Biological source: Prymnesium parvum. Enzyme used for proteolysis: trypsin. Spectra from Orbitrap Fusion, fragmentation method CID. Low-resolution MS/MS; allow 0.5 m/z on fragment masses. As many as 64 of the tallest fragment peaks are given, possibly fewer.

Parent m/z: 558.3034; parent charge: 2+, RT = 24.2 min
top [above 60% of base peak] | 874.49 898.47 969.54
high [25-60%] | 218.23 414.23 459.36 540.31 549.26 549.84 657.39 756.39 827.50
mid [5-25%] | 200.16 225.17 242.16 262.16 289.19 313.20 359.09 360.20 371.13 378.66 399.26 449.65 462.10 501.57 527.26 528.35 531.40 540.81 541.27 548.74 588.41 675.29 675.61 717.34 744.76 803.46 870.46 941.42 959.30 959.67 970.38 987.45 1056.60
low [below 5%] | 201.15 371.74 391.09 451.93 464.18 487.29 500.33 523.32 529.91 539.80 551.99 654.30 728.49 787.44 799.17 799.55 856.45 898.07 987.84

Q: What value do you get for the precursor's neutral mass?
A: 1114.592 Da, which is the difference m/z − 1.00728 multiplied by 2.

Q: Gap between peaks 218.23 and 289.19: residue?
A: Between the peaks lies a gap of 70.96, matching alanine (A), for which the residue mass is 71.04.

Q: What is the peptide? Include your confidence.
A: RLEEEVAAAK
ID confidence: 99%

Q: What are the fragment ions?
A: 200.16 (y2-H2O), 218.23 (y2), 242.16 (a2), 289.19 (y3), 360.20 (y4), 399.26 (b3), 414.23 (b7 2+), 459.36 (y5), 500.33 (a4), 528.35 (b4), 549.26 (parent-H2O 2+), 588.41 (y6), 657.39 (b5), 717.34 (y7), 728.49 (a6), 756.39 (b6), 799.55 (a7), 827.50 (b7), 870.46 (a8), 898.47 (b8), 959.67 (y9), 969.54 (b9), 970.38 (b9 M+1)

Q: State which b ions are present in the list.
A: b3, b4, b5, b6, b7, b8 and b9.

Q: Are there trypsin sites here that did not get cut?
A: Missed cleavage count: 1; located after R1.

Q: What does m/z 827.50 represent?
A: The ion b7 gives the peak at m/z 827.50; it corresponds to the first 7 residues (RLEEEVA), charge 1+.